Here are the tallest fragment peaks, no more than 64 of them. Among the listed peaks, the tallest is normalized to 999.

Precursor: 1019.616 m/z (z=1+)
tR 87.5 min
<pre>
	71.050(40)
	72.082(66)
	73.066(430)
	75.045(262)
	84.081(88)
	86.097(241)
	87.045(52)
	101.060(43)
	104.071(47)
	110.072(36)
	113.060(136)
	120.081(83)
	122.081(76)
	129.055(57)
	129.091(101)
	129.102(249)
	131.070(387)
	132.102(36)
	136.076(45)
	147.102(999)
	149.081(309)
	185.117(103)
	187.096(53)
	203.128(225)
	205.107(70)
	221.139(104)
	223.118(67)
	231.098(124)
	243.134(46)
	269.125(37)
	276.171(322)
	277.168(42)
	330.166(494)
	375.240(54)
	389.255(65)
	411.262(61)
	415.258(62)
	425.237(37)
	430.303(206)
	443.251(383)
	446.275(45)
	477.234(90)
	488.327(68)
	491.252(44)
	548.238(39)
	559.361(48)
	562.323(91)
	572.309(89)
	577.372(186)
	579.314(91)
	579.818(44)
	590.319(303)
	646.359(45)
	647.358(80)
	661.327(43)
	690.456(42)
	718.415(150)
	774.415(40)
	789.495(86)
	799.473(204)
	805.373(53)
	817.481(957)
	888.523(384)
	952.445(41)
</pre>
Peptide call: TEVIFKVAL (almost certain, 99%)
Molecular formula: C49H82N10O13 | Monoisotopic mass: 1018.6063 Da | Backbone bonds with an ion: 7 of 8 | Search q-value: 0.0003 | Precursor neutral mass: 1018.609 Da | Order not fixed by the main ion series: T1-E2
Peak annotations:
<pre>
	71.050(40) "unknown"
	72.082(66) "imm(V)"
	73.066(430) "unknown"
	75.045(262) "unknown"
	84.081(88) "imm(K-NH3)"
	86.097(241) "imm(L/I)"
	87.045(52) "unknown"
	101.060(43) "unknown"
	104.071(47) "unknown"
	110.072(36) "unknown"
	113.060(136) "unknown"
	120.081(83) "imm(F)"
	122.081(76) "unknown"
	129.055(57) "unknown"
	129.091(101) "unknown"
	129.102(249) "unknown"
	131.070(387) "unknown"
	132.102(36) "y1"
	136.076(45) "unknown"
	147.102(999) "unknown"
	149.081(309) "unknown"
	185.117(103) "unknown"
	187.096(53) "unknown"
	203.128(225) "unknown"
	205.107(70) "unknown"
	221.139(104) "unknown"
	223.118(67) "unknown"
	231.098(124) "b2"
	243.134(46) "unknown"
	269.125(37) "unknown"
	276.171(322) "int FK"
	277.168(42) "unknown"
	330.166(494) "b3"
	375.240(54) "int FKV"
	389.255(65) "int IFK"
	411.262(61) "unknown"
	415.258(62) "a4"
	425.237(37) "b4-H2O"
	430.303(206) "y4"
	443.251(383) "b4"
	446.275(45) "int FKVA"
	477.234(90) "unknown"
	488.327(68) "int VIFK"
	491.252(44) "unknown"
	548.238(39) "unknown"
	559.361(48) "unknown"
	562.323(91) "a5"
	572.309(89) "b5-H2O"
	577.372(186) "y5"
	579.314(91) "unknown"
	579.818(44) "unknown"
	590.319(303) "b5"
	646.359(45) "unknown"
	647.358(80) "unknown"
	661.327(43) "unknown"
	690.456(42) "y6"
	718.415(150) "b6"
	774.415(40) "unknown"
	789.495(86) "unknown"
	799.473(204) "b7-H2O"
	805.373(53) "unknown"
	817.481(957) "b7"
	888.523(384) "b8"
	952.445(41) "unknown"
</pre>

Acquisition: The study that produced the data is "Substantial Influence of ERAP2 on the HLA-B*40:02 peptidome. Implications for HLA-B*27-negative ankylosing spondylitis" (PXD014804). In terms of species, the sample is from Homo sapiens. Sample conditions: strain: HMy2.C1R transfected with HLA-B*40:02; material: B lymphoblastoid cells; extract: HLA class I-bound peptides (W6/32 immunoaffinity, acid elution). The peptides went into the measurement without being digested by a protease. MS/MS on Q Exactive, fragmentation by HCD.